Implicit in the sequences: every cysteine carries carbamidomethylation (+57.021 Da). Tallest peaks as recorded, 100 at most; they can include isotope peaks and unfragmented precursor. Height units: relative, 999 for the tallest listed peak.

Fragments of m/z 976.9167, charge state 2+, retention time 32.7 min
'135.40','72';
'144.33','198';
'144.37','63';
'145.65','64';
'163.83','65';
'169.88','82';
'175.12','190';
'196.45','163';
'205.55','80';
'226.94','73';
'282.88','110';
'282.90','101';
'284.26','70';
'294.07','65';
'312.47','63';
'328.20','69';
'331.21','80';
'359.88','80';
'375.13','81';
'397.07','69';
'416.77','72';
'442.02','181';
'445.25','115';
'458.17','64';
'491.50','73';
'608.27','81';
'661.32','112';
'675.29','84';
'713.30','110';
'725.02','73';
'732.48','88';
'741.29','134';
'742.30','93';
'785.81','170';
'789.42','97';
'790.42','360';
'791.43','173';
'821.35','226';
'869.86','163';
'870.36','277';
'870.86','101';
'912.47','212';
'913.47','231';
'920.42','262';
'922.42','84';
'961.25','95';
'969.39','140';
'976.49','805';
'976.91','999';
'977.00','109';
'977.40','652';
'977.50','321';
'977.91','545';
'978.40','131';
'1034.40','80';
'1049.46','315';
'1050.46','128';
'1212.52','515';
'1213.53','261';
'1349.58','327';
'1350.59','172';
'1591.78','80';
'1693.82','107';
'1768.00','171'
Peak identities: 175.12 [y1 +R], 331.21 [y3 +GV], 445.25 [y4 +N], 661.32 [y6 +SE], 821.35 [y7 +C], 920.42 [y8 +V], 1049.46 [y9 +E], 1212.52 [y10 +Y], 1349.58 [y11 +H], 675.29 [y11^2], 869.86 [y14^2 +CTQ], 375.13 [b3 +VDC], 741.29 [b6 +TQH], 458.17 [b4-18], 713.30 [a6], 976.91 [parent^2], 742.30 [b6 iso1], 870.36 [y14^2 iso1], 870.86 [y14^2 iso2], 1050.46 [y9 iso1], 1213.53 [y10 iso1], 1350.59 [y11 iso1]
Rank 1: VDCTQHYEVCSENGVR
Match probability: 99%
Next best: n/a
Theoretical neutral mass: 1951.8153 Da | Mass error: +1.8 ppm | Bond coverage: 11 of 15 | From protein: protein disulfide-isomerase (TXNDC5, A0A671VRA8) | Position in protein: 248-263 | Taxon: Sparus aurata | Precursor neutral mass: 1951.819 Da | Residues whose order the peaks leave open: V1-D2, T4-Q5, S11-E12, G14-V15

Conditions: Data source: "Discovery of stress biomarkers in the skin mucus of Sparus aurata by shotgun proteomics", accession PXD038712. The analysed material came from Sparus aurata. Recorded for this sample: material: skin mucus; treatment: repeated net-handling. Proteins were subjected to digestion with trypsin. Instrument for these spectra: Q Exactive.